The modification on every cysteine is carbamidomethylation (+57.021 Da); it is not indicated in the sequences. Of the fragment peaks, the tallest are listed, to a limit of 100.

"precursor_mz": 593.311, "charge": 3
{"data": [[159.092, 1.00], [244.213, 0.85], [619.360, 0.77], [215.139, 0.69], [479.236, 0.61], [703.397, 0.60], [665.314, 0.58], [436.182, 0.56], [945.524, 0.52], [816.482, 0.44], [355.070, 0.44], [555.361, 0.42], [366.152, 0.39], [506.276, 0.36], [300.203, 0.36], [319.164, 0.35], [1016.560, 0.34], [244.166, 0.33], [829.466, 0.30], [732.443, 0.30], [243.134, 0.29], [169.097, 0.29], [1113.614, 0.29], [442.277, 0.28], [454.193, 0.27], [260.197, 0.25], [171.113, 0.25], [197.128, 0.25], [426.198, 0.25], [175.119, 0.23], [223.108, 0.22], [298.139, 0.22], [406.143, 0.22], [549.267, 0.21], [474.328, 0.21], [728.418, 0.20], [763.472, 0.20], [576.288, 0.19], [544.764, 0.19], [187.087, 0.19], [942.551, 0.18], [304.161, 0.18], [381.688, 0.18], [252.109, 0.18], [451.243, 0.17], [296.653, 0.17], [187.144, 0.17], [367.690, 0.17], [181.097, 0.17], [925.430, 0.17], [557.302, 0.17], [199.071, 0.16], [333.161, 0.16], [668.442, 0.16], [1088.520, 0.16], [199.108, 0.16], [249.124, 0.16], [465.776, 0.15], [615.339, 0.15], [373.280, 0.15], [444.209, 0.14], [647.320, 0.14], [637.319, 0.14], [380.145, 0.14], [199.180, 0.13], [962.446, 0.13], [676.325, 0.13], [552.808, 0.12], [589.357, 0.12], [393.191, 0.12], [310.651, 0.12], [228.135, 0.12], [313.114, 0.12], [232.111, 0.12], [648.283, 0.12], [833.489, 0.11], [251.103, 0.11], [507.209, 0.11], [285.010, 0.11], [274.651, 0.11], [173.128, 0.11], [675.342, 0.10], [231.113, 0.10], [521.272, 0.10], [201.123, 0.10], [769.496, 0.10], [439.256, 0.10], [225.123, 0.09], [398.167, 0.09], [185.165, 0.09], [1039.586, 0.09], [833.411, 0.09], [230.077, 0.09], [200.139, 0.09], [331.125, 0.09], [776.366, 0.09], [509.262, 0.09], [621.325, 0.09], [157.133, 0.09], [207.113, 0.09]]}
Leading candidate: GGHNIWPAEINDTLIK (confident, 99%)
Cleavages seen: 12 of 15
Protein's organism: Entamoeba histolytica
Marked peaks: 159.09 = W immonium | 479.24 = b5 | 703.40 = y6 | 665.31 = b6 | 945.52 = y8 | 816.48 = y7 | 366.15 = b4 | 1016.56 = y9 | 1113.61 = y10 | 260.20 = y2 | 298.14 = int PAE | 474.33 = y4 | 381.69 = b7++ | 252.11 = b3 | 451.24 = a5 | 187.14 = y3++ | 333.16 = b6++ | 373.28 = y3 | 444.21 = int INDT | 637.32 = a6 | 962.45 = b9 | 589.36 = y5 | 313.11 = int NDT-H2O | 648.28 = b6-NH3 | 833.41 = b8 | 331.13 = int NDT

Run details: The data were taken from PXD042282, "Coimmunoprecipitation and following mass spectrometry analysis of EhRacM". Derived from Entamoeba histolytica HM-1:IMSS. Recorded for this sample: strain: HM-1:IMSS; material: trophozoites; genotype: empty vector (pEhEx-HA mock); treatment: DSP crosslinking; medium: BIS medium; extract: anti-HA co-immunoprecipitation eluate. Protease used: trypsin. Instrument: Orbitrap Fusion Lumos.